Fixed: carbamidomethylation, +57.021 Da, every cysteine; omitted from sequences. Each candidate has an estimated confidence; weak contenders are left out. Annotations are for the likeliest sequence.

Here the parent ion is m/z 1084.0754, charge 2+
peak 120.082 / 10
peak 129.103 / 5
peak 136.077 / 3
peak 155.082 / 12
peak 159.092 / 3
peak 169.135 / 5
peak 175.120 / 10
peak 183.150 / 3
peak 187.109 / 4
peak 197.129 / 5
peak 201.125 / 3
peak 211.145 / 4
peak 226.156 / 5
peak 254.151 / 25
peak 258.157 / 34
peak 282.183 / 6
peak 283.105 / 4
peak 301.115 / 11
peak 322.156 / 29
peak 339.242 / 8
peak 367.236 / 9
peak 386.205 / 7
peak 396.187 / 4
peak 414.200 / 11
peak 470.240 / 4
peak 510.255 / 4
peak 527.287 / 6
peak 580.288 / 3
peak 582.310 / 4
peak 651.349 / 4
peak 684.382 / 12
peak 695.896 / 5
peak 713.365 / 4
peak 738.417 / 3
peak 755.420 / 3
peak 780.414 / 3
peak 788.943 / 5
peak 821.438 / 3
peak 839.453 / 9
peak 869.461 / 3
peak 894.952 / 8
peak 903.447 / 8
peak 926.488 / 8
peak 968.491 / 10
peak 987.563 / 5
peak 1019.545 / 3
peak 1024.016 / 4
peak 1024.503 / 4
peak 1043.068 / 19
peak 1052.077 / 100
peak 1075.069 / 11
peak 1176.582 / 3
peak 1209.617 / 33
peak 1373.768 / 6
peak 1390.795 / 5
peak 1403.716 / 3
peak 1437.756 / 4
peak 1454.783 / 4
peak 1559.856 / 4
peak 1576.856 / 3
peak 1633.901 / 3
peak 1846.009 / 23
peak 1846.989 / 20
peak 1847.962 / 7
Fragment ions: p-CH4SO²⁺ (1052.077), y2-CH4SO (258.157), y2 (322.156), b16 (1846.009), p-H2O²⁺ (1075.069), b3 (301.115), b4 (414.200), y1 (175.120), y7-CH4SO (839.453), y7 (903.447), a4 (386.205), b5 (527.287), y12-CH4SO (1390.795), y12-NH3 (1437.756), y12 (1454.783), b3-H2O (283.105), y4-CH4SO (470.240), b6 (713.365), b5-NH3 (510.255), b4-H2O (396.187), y17²⁺ (1019.545), y13-CH4SO (1576.856), b14 (1633.901), imm. W (159.092)
Rank 1: EGNLIWPLLLDNVRPDM[Oxidation]R
P(correct): 99%
Modifications: oxidation on M17 | Formula: C96H155N27O28S | Precursor error: +4.9 ppm | Stretches of unproven order: G2-N3, P7-D11, N12-R14, P15-D16

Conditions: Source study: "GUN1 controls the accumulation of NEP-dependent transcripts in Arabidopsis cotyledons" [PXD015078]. Sample origin: Arabidopsis thaliana. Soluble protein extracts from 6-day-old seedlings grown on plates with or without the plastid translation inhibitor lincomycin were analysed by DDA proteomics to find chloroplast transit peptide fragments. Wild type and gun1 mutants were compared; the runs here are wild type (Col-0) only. Sample conditions: strain: Col-0; genotype: wild type; material: seedlings (cotyledons); treatment: none (no lincomycin); time: 6 days after sowing; extract: soluble protein fraction. enzyme=trypsin. The instrument was Q Exactive.